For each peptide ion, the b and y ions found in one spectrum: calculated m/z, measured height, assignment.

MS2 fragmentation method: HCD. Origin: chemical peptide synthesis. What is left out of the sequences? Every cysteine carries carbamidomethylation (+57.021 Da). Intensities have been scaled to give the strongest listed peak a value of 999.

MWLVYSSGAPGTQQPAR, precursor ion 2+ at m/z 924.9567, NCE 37
175.119; 125 (y_1) | 318.127; 999 (b_2) | 343.209; 177 (y_3) | 427.728; 12 (y_8(2+)) | 431.211; 416 (b_3)
471.267; 22 (y_4) | 530.280; 54 (b_4) | 599.326; 21 (y_5) | 700.374; 17 (y_6) | 757.395; 17 (y_7)
854.448; 712 (y_8) | 925.485; 106 (y_9) | 982.506; 267 (y_10) | 1069.538; 256 (y_11) | 1156.571; 451 (y_12)
1319.634; 554 (y_13) | 1418.702; 203 (y_14) | 1531.786; 71 (y_15)

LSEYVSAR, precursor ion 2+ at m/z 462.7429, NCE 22
175.119; 48 (y_1) | 201.123; 583 (b_2) | 246.156; 43 (y_2) | 330.166; 136 (b_3) | 333.188; 395 (y_3)
362.685; 53 (y_6(2+)) | 406.201; 128 (y_7(2+)) | 432.257; 442 (y_4) | 493.229; 119 (b_4) | 592.298; 110 (b_5)
595.320; 698 (y_5) | 724.362; 999 (y_6) | 811.394; 721 (y_7)

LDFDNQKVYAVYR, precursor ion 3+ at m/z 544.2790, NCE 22
175.119; 10 (y_1) | 219.129; 4 (y_3(2+)) | 229.118; 298 (b_2) | 254.648; 5 (y_4(2+)) | 336.179; 38 (y_5(2+))
338.182; 27 (y_2) | 376.187; 17 (b_3) | 385.713; 6 (y_6(2+)) | 431.209; 28 (b_7(2+)) | 437.251; 55 (y_3)
449.761; 13 (y_7(2+)) | 480.743; 57 (b_8(2+)) | 491.214; 16 (b_4) | 508.288; 146 (y_4) | 513.790; 10 (y_8(2+))
562.275; 17 (b_9(2+)) | 570.812; 73 (y_9(2+)) | 597.793; 8 (b_10(2+)) | 605.257; 6 (b_5) | 628.325; 155 (y_10(2+))
671.351; 208 (y_5) | 701.859; 999 (y_11(2+)) | 733.315; 19 (b_6) | 759.373; 659 (y_12(2+)) | 770.420; 46 (y_6)
861.410; 46 (b_7) | 898.515; 9 (y_7) | 960.479; 32 (b_8) | 1123.542; 2 (b_9) | 1194.579; 4 (b_10)

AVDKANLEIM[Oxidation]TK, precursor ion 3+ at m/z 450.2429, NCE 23
147.113; 9 (y_1) | 171.113; 120 (b_2) | 248.160; 18 (y_2) | 254.644; 9 (y_4(2+)) | 286.140; 6 (b_3)
300.161; 8 (b_6(2+)) | 319.165; 3 (y_5(2+)) | 356.703; 8 (b_7(2+)) | 375.707; 15 (y_6(2+)) | 395.196; 37 (y_3)
414.235; 5 (b_4) | 421.224; 12 (b_8(2+)) | 485.272; 10 (b_5) | 508.280; 175 (y_4) | 532.294; 52 (y_9(2+))
589.808; 999 (y_10(2+)) | 599.315; 107 (b_6) | 637.323; 137 (y_5) | 639.342; 204 (y_11(2+)) | 712.399; 54 (b_7)
750.407; 28 (y_6) | 841.441; 12 (b_8) | 864.450; 30 (y_7) | 935.487; 52 (y_8)

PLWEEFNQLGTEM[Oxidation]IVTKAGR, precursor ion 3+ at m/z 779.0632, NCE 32
175.119; 150 (y_1) | 211.144; 999 (b_2) | 232.140; 309 (y_2) | 303.178; 438 (y_3) | 397.223; 501 (b_3)
431.272; 346 (y_4) | 446.258; 127 (y_8(2+)) | 526.266; 425 (b_4) | 532.320; 779 (y_5) | 561.303; 172 (y_10(2+))
589.814; 450 (y_11(2+)) | 631.389; 963 (y_6) | 646.356; 302 (y_12(2+)) | 655.309; 446 (b_5) | 744.473; 366 (y_7)
767.406; 295 (y_14(2+)) | 802.377; 221 (b_6) | 840.941; 470 (y_15(2+)) | 891.508; 302 (y_8) | 905.462; 450 (y_16(2+))
916.420; 139 (b_7) | 969.983; 385 (y_17(2+)) | 1020.551; 265 (y_9) | 1044.479; 389 (b_8) | 1063.023; 679 (y_18(2+))
1119.565; 232 (y_19(2+)) | 1121.598; 204 (y_10) | 1157.563; 164 (b_9) | 1178.620; 926 (y_11) | 1214.584; 102 (b_10)
1291.704; 230 (y_12) | 1315.632; 153 (b_11)